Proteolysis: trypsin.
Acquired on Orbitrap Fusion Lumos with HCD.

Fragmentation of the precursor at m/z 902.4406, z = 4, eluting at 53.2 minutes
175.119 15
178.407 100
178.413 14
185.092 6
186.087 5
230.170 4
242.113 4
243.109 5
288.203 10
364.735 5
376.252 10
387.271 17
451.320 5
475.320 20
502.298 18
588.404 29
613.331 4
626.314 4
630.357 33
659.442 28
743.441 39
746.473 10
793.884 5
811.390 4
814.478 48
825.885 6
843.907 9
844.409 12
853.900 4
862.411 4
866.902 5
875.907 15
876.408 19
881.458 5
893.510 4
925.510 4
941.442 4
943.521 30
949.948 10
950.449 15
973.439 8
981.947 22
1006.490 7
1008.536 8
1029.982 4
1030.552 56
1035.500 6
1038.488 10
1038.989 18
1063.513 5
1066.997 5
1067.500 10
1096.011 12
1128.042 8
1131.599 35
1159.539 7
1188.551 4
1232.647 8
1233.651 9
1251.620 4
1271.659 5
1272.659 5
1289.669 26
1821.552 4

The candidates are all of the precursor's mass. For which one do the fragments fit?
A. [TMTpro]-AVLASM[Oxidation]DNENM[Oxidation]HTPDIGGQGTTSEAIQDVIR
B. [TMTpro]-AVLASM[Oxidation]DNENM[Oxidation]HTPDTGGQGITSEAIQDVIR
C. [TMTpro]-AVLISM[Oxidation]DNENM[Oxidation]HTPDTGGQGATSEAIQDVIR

Choose A, [TMTpro]-AVLASM[Oxidation]DNENM[Oxidation]HTPDIGGQGTTSEAIQDVIR. Matched fragment ions of the b and y series: 25 for A, 20 for B and 13 for C.

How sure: 99%
Interpreted peaks: y1 (175.12), y2 (288.20), y3 (387.27), y4 (502.30), y5 (630.36), y6 (743.44), y7 (814.48), y8 (943.52), y9 (1030.55), y10 (1131.60), y11 (1232.65), y12 (1289.67), b1 (376.25), b2 (475.32), b3 (588.40), b4 (659.44), b5 (746.47), b6 (893.51), b7 (1008.54), b9 (1251.62), b13++ (875.91), b15++ (981.95), b16++ (1038.49), b17++ (1067.00), b19++ (1159.54), y5-NH3 (613.33), y8-H2O (925.51), y12-H2O (1271.66), b13-H2O++ (866.90), b15-NH3++ (973.44), b16-NH3++ (1029.98), internal GQ (186.09), internal GGQ (243.11), b13++ M+1 (876.41), b16++ M+1 (1038.99), b17++ M+1 (1067.50), y11 M+1 (1233.65), y12-H2O M+1 (1272.66)